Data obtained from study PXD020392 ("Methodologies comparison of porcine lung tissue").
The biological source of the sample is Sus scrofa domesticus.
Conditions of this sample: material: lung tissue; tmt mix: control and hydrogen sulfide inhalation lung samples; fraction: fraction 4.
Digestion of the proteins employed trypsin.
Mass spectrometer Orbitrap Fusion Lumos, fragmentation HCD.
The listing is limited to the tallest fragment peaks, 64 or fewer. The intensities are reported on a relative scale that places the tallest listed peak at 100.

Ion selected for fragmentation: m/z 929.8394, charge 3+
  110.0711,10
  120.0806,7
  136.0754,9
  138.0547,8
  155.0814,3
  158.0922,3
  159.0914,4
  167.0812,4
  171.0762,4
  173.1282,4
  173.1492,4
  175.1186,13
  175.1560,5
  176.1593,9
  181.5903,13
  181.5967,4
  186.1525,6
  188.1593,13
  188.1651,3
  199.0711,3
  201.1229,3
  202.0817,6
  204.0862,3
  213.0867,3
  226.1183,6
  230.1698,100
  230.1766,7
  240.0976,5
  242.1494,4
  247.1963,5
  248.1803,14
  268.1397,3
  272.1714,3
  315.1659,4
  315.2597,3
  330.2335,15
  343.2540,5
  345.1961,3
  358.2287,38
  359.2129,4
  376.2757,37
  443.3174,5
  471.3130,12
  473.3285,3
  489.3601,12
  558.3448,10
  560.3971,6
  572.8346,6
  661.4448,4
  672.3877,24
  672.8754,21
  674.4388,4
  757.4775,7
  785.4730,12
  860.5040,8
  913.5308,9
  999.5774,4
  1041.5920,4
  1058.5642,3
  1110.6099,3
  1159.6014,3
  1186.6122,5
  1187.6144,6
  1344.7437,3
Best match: [TMT6plex]-QISNLQQSISDAEQRGENALK[TMT6plex], probability 99%
Cleavages seen: 14 of 20
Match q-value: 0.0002
Taxon: Homo sapiens
Observed mass: 2786.496 Da
Ion assignments:
ion	m/z
tag ion	230.1698
b(1)	358.2287
y(1)	376.2757
b(4)	672.3877
y(10)++	672.8754
a(1)	330.2335
b(5)	785.4730
b(2)	471.3130
y(2)	489.3601
b(3)	558.3448
b(6)	913.5308
y(6)	860.5040
a(5)	757.4775
y(8)++	572.8346
int. SN	202.0817
y(3)	560.3971
a(2)	443.3174
b(7)	1041.5920
int. ISN	315.1659
int. IS-CO	173.1282
int. LQ	242.1494
y(4)	674.4388
y(7)-NH3	999.5774
int. IS	201.1229
y(17)++	1058.5642
y(10)	1344.7437
b(8)-H2O	1110.6099